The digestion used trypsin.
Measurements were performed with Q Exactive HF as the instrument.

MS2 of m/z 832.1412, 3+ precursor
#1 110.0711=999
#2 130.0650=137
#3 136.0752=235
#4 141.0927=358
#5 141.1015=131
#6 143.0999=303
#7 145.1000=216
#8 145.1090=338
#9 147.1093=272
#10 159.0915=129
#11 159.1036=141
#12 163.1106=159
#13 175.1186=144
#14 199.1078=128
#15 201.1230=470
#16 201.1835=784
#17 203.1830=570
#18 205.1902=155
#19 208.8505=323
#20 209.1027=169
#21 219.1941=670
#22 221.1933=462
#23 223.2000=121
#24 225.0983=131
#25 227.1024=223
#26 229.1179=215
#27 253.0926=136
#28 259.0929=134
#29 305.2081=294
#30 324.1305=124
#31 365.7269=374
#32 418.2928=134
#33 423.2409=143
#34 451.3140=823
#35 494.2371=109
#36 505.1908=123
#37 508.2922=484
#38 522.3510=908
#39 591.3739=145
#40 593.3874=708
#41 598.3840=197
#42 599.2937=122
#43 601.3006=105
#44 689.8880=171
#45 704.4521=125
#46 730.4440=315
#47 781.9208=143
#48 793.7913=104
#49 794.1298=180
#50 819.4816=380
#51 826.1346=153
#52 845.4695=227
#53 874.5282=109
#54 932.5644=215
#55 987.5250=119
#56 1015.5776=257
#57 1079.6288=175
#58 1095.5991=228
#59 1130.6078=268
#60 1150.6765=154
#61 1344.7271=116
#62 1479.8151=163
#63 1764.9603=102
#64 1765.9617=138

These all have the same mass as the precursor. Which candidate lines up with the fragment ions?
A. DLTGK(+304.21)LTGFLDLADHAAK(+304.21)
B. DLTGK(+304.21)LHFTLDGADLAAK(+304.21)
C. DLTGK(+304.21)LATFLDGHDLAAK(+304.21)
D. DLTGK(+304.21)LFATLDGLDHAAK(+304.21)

Option D: DLTGK(+304.21)LFATLDGLDHAAK(+304.21).

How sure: very strong
Identified fragments: 110.0711 [immonium H] | 201.1230 [a2] | 209.1027 [internal-HA] | 225.0983 [internal-DH-CO] | 229.1179 [b2] | 253.0926 [internal-DH] | 305.2081 [whole tag] | 324.1305 [internal-DHA] | 365.7269 [y4^2+] | 423.2409 [y5^2+] | 451.3140 [y1] | 508.2922 [y7^2+] | 522.3510 [y2] | 591.3739 [internal-TGK(+304.21)] | 593.3874 [y3] | 704.4521 [internal-LTGK(+304.21)] | 730.4440 [y4] | 781.9208 [y12^2+] | 793.7913 [y17^3+] | 794.1298 [y17^3+ M+1] | 819.4816 [b5] | 826.1346 [parent-H2O^3+] | 845.4695 [y5] | 932.5644 [b6] | 1015.5776 [y7] | 1079.6288 [b7] | 1130.6078 [y8] | 1150.6765 [b8] | 1344.7271 [y10] | 1479.8151 [b11] | 1764.9603 [b14] | 1765.9617 [b14 M+1]